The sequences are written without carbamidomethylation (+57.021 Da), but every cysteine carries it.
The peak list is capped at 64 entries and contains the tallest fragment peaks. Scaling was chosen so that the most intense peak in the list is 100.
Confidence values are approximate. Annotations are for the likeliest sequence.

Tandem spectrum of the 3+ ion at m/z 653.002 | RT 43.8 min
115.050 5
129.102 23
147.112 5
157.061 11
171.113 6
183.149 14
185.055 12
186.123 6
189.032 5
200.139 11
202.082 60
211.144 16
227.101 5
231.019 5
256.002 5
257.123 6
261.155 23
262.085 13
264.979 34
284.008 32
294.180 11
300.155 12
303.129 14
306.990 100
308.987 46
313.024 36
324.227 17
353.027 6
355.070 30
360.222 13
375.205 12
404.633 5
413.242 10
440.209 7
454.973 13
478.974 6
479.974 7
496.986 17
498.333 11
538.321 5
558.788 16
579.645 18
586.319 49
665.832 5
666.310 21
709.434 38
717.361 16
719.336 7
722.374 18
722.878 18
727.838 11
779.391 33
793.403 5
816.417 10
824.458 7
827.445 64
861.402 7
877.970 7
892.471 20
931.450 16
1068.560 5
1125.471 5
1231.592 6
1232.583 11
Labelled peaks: y1 (147.11), y2 (261.16), y3 (360.22), y5 (586.32), y6 (717.36), y7 (816.42), y8 (931.45), y10^2+ (558.79), y11 (1231.59), y12^2+ (665.83), y13^2+ (722.37), y15^2+ (827.45), y16^2+ (877.97), b2 (202.08), b3 (303.13), y1-18 (129.10), b2-17 (185.06), int(PIL) (324.23), int(PILVD) (538.32), y13^2+ iso1 (722.88)
ID: SNTPILVDGKDVMPEVNK picked at isotope +1
Certainty: very likely, 90%
Calculated mass: 1955.0034 Da
Intensity explained: 36%
Organism: Homo sapiens
Measured neutral mass: 1955.984 Da (M+1 peak)

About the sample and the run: Sample from Homo sapiens. Protease used: trypsin. The fragmentation method was HCD.